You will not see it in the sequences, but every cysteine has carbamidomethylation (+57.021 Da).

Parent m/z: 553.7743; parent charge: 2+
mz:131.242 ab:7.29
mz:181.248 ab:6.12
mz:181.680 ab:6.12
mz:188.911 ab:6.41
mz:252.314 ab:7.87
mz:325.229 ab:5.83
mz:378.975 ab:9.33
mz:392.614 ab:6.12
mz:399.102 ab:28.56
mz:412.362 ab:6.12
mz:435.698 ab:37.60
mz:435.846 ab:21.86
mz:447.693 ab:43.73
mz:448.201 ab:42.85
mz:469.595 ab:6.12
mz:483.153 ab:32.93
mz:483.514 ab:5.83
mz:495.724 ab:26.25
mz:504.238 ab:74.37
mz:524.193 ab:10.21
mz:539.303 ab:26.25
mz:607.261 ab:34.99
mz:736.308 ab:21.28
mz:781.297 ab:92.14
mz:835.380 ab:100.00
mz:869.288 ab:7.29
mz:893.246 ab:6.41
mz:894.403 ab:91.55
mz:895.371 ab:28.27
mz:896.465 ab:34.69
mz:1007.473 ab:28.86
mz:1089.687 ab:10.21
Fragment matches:
* 781.297 = y5
* 894.403 = y6 +L
* 447.693 = y6^2+
* 1007.473 = y7 +L
* 504.238 = y7^2+
* 835.380 = b6
* 495.724 = y7-NH3^2+
* 607.261 = internal LLY(+79.97)H
Call: VLLY(+79.97)HEPR, probability 0.99
Modified residues: phosphorylation on Y4
Elemental formula: C48H76N13O15P
Precursor error: +1.7 ppm
Matched intensity: 56%
Protein's organism: Homo sapiens
Neutral mass: 1105.534 Da
Order not fixed by the main ion series: Y4-E6, P7-R8

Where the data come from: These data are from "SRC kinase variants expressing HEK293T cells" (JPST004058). Species of origin: Homo sapiens. Proteolysis was carried out with trypsin.